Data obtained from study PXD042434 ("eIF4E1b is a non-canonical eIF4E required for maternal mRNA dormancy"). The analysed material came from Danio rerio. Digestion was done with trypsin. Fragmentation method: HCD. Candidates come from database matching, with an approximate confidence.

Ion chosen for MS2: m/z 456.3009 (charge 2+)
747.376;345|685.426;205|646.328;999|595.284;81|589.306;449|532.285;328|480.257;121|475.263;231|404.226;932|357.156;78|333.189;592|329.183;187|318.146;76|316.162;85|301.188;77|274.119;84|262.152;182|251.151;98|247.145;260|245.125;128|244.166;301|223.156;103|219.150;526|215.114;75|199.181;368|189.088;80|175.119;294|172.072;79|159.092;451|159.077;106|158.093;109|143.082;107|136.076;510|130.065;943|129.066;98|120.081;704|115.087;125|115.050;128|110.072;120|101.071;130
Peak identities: y2 +PK = 244.166 | y7 = 685.426 | a2 = 199.181
Best candidate: IISAGLIPK
Probability: 0.90
Formula: C43H78N10O11
Theoretical neutral mass: 910.5852 Da
Explained intensity: 8%
Bonds covered: 2 of 8
Protein match: Importin subunit alpha-1 isoform X1 (kpna2, A0AC58IL99)
Order not shown by the fragments: S3-I7, P8-K9
Probably co-isolated: VFTSWTGGGAAASR/3 at m/z 456.56, with y1 = 175.119 | b2 = 247.145 | y2 = 262.152 | y3 = 333.189 | y4 = 404.226 | y5 = 475.263 | y6 = 532.285 | y7 = 589.306 | y8 = 646.328 | y9 = 747.376